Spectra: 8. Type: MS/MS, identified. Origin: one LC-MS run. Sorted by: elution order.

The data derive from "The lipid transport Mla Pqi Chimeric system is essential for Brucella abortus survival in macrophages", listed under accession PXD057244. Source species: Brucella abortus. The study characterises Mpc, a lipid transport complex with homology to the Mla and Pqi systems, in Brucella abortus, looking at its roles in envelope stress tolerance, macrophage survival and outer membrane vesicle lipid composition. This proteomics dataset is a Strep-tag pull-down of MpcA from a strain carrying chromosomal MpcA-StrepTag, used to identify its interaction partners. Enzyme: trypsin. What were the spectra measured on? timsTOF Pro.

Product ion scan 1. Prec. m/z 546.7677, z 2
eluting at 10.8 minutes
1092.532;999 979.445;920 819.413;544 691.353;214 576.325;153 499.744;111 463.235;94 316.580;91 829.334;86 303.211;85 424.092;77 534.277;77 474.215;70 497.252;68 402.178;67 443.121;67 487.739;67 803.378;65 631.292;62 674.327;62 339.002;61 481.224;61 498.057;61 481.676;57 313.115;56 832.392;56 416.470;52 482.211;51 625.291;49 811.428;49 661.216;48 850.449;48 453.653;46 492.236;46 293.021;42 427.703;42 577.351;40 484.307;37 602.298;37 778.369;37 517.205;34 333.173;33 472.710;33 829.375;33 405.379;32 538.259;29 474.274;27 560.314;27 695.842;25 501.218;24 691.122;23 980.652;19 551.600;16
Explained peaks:
y2 303.211
y3 463.235
y4 576.325
y5 691.353
y6 819.413
y7 979.445
b3 402.178
b4 517.205
y5-17 674.327
y7-18^2+ 481.224
precursor-17^2+ 538.259
Call: LC(+57.02)QDIC(+57.02)KR
Probability: 0.99
Competing matches: n/a

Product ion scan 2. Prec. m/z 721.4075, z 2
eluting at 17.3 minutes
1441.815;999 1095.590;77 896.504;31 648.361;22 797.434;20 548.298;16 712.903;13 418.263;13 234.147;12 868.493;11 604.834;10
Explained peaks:
y2 234.147
y4 418.263
b8 797.434
b9 896.504
b11 1095.590
b11^2+ 548.298
b12^2+ 604.834
b13^2+ 648.361
precursor-17^2+ 712.903
precursor 1441.815
Call: RVVGQGEAVQAISK
Probability: 0.90
Competing matches: n/a

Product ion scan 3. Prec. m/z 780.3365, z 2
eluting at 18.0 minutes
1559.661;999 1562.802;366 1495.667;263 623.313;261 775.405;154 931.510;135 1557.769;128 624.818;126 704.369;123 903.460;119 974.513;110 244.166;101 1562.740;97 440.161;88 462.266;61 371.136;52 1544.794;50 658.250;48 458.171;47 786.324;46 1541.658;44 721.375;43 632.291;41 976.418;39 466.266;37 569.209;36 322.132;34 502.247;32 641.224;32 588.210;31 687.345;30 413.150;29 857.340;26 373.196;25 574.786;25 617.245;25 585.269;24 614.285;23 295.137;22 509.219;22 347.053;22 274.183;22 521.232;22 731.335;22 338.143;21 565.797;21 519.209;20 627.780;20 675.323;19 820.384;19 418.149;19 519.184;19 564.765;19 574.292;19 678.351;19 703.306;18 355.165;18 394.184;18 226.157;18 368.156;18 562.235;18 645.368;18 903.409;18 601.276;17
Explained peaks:
y2 244.166
y4 502.247
y7 976.418
b3 338.143
y2-18 226.157
precursor 1559.661
Call: HAEM(+15.99)VWC(+57.02)QEEPK
Probability: 0.90
Competing matches: n/a

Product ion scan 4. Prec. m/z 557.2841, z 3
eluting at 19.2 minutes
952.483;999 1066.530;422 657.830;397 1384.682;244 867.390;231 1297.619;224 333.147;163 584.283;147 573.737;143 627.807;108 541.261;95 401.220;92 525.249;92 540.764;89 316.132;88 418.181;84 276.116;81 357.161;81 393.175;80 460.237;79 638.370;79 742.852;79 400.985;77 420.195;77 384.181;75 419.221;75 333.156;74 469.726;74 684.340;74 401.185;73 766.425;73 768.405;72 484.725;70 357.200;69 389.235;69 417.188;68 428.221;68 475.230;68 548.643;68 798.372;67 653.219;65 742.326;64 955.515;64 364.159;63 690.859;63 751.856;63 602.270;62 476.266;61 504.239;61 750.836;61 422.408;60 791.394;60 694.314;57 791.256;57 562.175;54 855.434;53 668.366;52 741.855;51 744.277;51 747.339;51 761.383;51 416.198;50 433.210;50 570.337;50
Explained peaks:
y6 768.405
y7 855.434
y7^2+ 428.221
y8 952.483
y9 1066.530
y10^2+ 584.283
y11^2+ 657.830
y7-18^2+ 419.221
y9-17^2+ 525.249
y11-17 1297.619
y12-18^2+ 684.340
y13-17^2+ 741.855
y14-17^2+ 791.394
b8-17 798.372
internal-NAF 333.156
Call: AVNAFTNPSTNSYKR
Probability: 0.90
Competing matches: n/a

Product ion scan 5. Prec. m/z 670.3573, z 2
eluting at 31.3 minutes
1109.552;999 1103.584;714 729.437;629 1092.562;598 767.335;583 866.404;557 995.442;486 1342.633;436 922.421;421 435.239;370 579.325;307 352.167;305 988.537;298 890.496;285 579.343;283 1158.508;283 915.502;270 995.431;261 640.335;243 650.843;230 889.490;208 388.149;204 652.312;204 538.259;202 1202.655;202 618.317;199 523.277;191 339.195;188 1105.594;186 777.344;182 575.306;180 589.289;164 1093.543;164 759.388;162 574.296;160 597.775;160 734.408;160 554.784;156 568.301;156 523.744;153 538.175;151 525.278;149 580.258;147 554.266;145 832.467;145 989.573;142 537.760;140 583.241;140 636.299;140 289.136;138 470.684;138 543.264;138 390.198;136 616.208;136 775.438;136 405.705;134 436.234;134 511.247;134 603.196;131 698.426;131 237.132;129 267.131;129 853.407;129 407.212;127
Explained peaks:
y3 435.239
y7 775.438
y8 832.467
y9 889.490
y11 1103.584
y12 1202.655
b2 237.132
b3 352.167
b12-18^2+ 574.296
Call: HVDVGGGLGIPYR
Probability: 0.99
Competing matches: n/a

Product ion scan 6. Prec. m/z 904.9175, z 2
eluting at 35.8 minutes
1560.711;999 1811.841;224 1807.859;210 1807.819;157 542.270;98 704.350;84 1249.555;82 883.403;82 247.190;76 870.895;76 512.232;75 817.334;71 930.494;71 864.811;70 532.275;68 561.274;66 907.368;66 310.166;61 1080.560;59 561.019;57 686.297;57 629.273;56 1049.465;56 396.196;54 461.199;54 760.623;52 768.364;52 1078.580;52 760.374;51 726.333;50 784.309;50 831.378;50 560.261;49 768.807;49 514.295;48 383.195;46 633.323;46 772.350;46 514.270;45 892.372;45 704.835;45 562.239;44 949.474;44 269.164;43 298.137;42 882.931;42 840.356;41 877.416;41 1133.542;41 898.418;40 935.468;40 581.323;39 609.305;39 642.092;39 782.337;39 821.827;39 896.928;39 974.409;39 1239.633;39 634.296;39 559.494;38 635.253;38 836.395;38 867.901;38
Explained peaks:
y5 635.253
y9 1049.465
y11 1249.555
y14 1560.711
y15^2+ 831.378
b4 461.199
b5 560.261
y14-17^2+ 772.350
b5-18 542.270
a5 532.275
internal-PDVAE 512.232
Call: FTPDVAEDVSLSEDER
Probability: 0.90
Competing matches: n/a

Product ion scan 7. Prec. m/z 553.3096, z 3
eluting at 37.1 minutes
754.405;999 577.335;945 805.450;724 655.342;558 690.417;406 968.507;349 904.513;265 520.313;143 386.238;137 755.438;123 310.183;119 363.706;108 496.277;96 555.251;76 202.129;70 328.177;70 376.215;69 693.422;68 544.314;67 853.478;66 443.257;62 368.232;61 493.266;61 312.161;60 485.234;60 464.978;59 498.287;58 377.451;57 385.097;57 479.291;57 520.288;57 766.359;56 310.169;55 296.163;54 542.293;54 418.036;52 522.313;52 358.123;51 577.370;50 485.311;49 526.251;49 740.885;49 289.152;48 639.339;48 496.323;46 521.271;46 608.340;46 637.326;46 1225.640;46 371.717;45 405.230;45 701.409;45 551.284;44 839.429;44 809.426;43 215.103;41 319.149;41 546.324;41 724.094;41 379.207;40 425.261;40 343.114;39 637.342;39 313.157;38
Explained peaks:
y4 520.313
y5 577.335
y6 690.417
y7 805.450
y8 904.513
y11^2+ 608.340
b4 386.238
b5 443.257
b7 655.342
b7^2+ 328.177
b8 754.405
b9 853.478
b10 968.507
b4-18 368.232
b7-18 637.326
internal-DV 215.103
internal-PDVVD 526.251
internal-PDVVDI 639.339
Call: KGTVGPDVVDIGPLYK
Probability: 0.99
Competing matches: n/a

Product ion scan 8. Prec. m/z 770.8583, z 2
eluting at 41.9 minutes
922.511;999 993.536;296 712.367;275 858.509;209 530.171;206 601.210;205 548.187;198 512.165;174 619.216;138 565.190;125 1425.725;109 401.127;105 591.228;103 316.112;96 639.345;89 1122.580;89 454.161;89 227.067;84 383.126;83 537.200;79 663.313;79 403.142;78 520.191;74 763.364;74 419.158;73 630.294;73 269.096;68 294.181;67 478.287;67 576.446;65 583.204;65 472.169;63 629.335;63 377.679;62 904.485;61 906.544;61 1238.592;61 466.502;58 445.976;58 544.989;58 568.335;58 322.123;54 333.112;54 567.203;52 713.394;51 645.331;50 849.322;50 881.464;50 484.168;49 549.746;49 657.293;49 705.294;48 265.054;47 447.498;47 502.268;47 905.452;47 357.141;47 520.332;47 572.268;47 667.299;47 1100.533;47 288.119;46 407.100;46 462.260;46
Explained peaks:
y2 294.181
y6 712.367
y8 922.511
y9 993.536
y10 1122.580
b5 548.187
b6 619.216
y8-64 858.509
y8-18 904.485
b4-18 401.127
b5-18 530.171
b6-18 601.210
internal-DEA 316.112
internal-SDEA 403.142
Call: ESSDEAPLSM(+15.99)LAFK
Probability: 0.90
Competing matches: n/a